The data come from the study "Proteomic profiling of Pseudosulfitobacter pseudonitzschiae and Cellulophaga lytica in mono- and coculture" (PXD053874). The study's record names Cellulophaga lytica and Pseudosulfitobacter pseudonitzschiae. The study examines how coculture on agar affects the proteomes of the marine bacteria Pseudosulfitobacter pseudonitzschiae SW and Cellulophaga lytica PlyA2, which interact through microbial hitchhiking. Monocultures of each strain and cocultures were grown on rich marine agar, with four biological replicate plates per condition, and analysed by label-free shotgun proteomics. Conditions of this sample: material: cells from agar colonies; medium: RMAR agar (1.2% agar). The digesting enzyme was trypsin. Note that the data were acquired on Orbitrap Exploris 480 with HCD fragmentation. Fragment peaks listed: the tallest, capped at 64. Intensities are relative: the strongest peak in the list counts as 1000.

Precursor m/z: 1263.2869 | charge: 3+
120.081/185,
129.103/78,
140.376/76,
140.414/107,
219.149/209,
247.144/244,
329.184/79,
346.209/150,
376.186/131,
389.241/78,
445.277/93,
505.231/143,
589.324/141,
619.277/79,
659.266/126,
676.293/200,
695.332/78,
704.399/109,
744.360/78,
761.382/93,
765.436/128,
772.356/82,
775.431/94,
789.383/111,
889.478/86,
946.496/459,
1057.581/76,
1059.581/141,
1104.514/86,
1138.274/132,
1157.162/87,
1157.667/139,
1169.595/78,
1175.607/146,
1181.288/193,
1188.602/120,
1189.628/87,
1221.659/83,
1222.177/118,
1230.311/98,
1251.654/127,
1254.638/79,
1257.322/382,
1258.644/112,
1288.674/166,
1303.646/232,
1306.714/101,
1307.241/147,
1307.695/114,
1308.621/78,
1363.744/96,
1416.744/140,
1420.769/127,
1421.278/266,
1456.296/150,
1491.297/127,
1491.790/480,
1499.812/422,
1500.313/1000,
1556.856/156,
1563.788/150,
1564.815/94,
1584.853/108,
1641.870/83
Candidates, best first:
  GAFTGANENKNGFFQAANNGTLFLDEIGNASTAVQAK (probable, 90%)
Chemical formula: C165H251N47O56
Organism: Cellulophaga lytica
Precursor neutral mass: 3786.839 Da
Residues whose order the peaks leave open: G1-A6, E8-N11, G12-F13, F14-L22, S31-A33, Q35-K37
Marked peaks:
* 946.496 = y10
* 1303.646 = y13
* 120.081 = immonium F
* 1563.788 = y15
* 346.209 = y3
* 505.231 = b6
* 1059.581 = y11
* 1416.744 = y14
* 376.186 = internal FLD
* 1188.602 = y12
* 704.399 = y7
* 775.431 = y8
* 445.277 = y4
* 1104.514 = b11
* 889.478 = y9
* 619.277 = b7
* 329.184 = y3-NH3
* 129.103 = y1-H2O
* 1308.621 = b13